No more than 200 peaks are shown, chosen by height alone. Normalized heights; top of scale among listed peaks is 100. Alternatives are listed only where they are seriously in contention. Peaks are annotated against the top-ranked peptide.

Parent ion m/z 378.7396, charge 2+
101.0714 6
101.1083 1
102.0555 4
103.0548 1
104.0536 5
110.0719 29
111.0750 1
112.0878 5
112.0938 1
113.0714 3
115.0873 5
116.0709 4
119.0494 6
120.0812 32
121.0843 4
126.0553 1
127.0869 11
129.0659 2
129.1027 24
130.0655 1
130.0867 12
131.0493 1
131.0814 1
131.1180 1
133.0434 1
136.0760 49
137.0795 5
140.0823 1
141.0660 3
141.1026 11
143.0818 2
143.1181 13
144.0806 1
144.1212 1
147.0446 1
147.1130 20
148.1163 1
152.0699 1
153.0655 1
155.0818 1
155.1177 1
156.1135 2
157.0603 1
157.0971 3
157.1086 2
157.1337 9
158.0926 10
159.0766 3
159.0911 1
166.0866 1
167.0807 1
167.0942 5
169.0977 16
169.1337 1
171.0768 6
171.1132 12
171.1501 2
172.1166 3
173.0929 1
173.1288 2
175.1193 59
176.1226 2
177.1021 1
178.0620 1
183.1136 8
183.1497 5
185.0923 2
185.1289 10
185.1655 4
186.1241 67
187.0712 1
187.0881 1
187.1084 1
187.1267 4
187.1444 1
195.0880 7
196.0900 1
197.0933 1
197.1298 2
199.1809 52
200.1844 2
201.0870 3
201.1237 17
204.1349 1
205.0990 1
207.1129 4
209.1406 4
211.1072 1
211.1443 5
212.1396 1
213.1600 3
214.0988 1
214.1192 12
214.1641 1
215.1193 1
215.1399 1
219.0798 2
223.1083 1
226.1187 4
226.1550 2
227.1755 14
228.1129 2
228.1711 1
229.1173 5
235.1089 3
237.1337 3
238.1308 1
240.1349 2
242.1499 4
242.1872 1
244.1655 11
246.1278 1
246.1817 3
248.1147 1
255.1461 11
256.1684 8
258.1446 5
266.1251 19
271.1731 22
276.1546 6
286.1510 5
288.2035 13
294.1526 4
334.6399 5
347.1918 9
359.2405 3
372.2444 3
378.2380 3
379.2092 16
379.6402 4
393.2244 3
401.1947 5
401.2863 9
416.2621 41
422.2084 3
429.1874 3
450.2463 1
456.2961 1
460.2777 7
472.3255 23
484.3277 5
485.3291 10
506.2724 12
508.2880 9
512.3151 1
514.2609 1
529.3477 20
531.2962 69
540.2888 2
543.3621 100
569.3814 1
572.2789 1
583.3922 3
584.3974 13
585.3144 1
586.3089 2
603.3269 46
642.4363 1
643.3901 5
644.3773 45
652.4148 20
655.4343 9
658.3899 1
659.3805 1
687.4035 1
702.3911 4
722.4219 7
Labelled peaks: 543.3621 (y5) | 186.1241 (a2) | 175.1193 (y1) | 472.3255 (y4) | 288.2035 (y2) | 214.1192 (b2) | 158.0926 (y1-NH3) | 401.2863 (y3) | 256.1684 (internal-AAI) | 112.0878 (R-NH3 immonium) | 242.1499 (internal-VAA) | 157.1086 (y1-H2O) | 176.1226 (y1+i) | 642.4363 (y6)
Potential peptides: {"NVAAILR": "probable, 95%"}
Elemental formula: C33H61N11O9 | Precursor error: -1.0 ppm | Matched intensity: 24% | Bond coverage: 6 of 6 | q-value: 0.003 | Source protein: Ribosomal RNA processing protein 6 (Tb04.2L9.1050, Q581R8) | Location: 609-615 | Organism: Trypanosoma brucei | Observed mass: 755.465 Da | Residues the ladder does not order: none

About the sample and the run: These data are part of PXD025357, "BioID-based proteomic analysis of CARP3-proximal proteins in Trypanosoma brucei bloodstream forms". This sample is of Trypanosoma brucei origin. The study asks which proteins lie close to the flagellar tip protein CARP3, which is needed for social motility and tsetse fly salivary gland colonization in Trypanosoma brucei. The sample: material: cells; time: bloodstream form. enzyme=trypsin. Instrument for these spectra: Q Exactive. Peaks come from MaxQuant's processed lists, in which most multiply charged fragments are given as 1+.